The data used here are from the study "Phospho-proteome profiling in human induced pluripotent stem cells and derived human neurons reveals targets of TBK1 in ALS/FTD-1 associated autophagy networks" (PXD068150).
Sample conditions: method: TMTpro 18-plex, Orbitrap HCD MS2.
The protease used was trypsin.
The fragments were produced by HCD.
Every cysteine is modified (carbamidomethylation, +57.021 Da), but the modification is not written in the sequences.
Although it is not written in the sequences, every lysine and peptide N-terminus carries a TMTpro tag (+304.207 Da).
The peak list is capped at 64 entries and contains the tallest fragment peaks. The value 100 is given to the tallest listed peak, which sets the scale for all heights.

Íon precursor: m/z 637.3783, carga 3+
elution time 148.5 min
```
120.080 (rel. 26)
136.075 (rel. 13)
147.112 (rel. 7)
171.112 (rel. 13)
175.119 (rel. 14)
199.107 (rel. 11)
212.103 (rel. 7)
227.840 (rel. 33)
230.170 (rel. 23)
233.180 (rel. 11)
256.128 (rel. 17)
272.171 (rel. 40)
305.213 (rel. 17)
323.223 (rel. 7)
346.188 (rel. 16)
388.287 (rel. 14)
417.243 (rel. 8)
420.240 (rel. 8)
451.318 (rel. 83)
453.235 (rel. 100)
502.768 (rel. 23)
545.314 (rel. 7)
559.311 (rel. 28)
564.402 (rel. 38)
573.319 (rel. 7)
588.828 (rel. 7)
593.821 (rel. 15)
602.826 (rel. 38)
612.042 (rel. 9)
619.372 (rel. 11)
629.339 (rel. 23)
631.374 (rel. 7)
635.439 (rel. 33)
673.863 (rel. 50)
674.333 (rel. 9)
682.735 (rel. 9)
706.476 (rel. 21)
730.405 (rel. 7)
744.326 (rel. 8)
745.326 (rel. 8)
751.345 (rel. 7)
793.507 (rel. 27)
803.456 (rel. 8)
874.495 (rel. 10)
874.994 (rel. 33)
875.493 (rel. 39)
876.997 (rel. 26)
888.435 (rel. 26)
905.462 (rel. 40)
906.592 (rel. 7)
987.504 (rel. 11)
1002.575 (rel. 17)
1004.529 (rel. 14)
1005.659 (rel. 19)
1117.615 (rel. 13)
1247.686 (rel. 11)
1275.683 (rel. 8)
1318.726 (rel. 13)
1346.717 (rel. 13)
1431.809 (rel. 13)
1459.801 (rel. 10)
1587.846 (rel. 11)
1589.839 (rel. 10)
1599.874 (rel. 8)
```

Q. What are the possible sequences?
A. DRDVDVLSAALK
Conf.: near certain

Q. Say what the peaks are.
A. 305.213 is intact tag, 346.188 is b3^2, 420.240 is b1, 451.318 is y1, 453.235 is b5^2, 502.768 is b6^2, 559.311 is b7^2, 564.402 is y2, 593.821 is b8-H2O^2, 602.826 is b8^2, 629.339 is b9-H2O^2, 631.374 is p-H2O^3, 635.439 is y3, 673.863 is b10^2, 706.476 is y4, 730.405 is b11^2, 793.507 is y5, 888.435 is b5-NH3, 905.462 is b5, 906.592 is y6, 987.504 is b6-NH3, 1004.529 is b6, 1005.659 is y7, 1117.615 is b7, 1247.686 is a9, 1275.683 is b9, 1318.726 is a10, 1346.717 is b10, 1431.809 is a11, 1459.801 is b11

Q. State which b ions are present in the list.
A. b1, b3, b5, b6, b7, b8, b9, b10 and b11.

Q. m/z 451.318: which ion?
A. The ion at m/z 451.318 is y1, corresponding to the last residue (K), charge 1+.

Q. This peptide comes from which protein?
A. Mitochondrial potassium channel (CCDC51, Q96ER9), residues 293 to 304.

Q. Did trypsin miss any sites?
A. Number missed: 1, directly after R2.